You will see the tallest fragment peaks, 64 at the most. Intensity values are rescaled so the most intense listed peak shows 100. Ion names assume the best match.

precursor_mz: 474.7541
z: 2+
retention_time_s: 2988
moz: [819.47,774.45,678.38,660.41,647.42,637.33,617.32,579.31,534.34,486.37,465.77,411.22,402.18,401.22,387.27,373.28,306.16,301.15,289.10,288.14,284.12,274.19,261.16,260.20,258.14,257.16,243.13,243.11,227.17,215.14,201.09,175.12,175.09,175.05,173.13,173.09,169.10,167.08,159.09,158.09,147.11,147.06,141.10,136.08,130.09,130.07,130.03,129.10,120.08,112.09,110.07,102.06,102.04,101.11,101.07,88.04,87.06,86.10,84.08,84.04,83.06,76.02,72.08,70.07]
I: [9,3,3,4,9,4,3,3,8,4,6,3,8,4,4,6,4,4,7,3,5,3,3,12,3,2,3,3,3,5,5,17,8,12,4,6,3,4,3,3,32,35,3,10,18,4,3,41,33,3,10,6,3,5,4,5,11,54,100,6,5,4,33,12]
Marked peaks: 84.08 = K-NH3 immonium; 86.10 = L/I immonium; 87.06 = N immonium; 101.11 = K immonium; 129.10 = y1-H2O; 130.09 = y1-NH3; 147.06 = a2; 147.11 = y1; 175.05 = b2; 260.20 = y2; 289.10 = b3; 373.28 = y3; 401.22 = internal-C(+71.04)LL; 402.18 = internal-NC(+71.04)L; 486.37 = y4; 660.41 = y5; 774.45 = y6
Peptide: ACNC(+71.04)LLLK
Estimated confidence: strong, 90%
Modified residues: propionamide on C4
Chemical formula: C40H73N11O11S2
Share of listed intensity explained: 55%
Bonds covered: 6 of 7
Neutral mass: 947.494 Da
Residues the ladder does not order: A1-C2

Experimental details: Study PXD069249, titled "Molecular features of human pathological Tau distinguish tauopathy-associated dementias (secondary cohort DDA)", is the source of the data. The sample was sourced from Homo sapiens. Brain homogenised, sarkosyl-insoluble fraction isolated, FASP digestion with trypsin, C18 desalting; nanoLC (120 min gradient, C18) on Q Exactive, label-free DDA with HCD. Recorded for this sample: material: brain tissue, Brodmann area 39; extract: sarkosyl-insoluble fraction; clinical group: progressive supranuclear palsy. The proteins underwent trypsin digestion. Fragment spectra were generated by HCD and measured on Q Exactive HF.